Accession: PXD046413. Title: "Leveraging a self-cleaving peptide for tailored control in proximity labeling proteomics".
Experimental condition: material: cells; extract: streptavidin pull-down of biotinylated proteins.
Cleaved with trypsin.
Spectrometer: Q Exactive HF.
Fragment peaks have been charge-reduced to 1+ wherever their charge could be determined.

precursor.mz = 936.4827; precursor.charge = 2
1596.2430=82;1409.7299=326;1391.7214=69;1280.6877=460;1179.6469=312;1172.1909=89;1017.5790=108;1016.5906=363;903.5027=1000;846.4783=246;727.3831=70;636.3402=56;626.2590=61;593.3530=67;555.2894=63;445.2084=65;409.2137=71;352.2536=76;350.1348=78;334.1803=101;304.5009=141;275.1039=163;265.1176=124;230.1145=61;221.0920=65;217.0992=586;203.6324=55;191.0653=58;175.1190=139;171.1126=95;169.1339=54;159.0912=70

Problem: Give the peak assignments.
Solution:
| m/z | ion |
|---|---|
| 175.1190 | y1 +R |
| 409.2137 | y3 +AY |
| 636.3402 | y5 +QV |
| 846.4783 | y7 +PL |
| 903.5027 | y8 +G |
| 1016.5906 | y9 +L |
| 1179.6469 | y10 +Y |
| 1280.6877 | y11 +T |
| 1409.7299 | y12 +E |
| 350.1348 | b3 +EYG |
| 1391.7214 | y12-H2O |
| 275.1039 | b2-H2O |
| 445.2084 | b4-H2O |
| 265.1176 | a2 |
| 171.1126 | internal GL |
| 221.0920 | internal YG |

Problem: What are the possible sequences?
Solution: EYGLETYLGPLQVAYR, 99%

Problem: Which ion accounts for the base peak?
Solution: You are looking at y8 at m/z 903.5027, which corresponds to the last 8 residues (GPLQVAYR), charge 1+.

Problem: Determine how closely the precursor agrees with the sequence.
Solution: The mass error is +2.3 ppm, as the calculated m/z is 936.4805.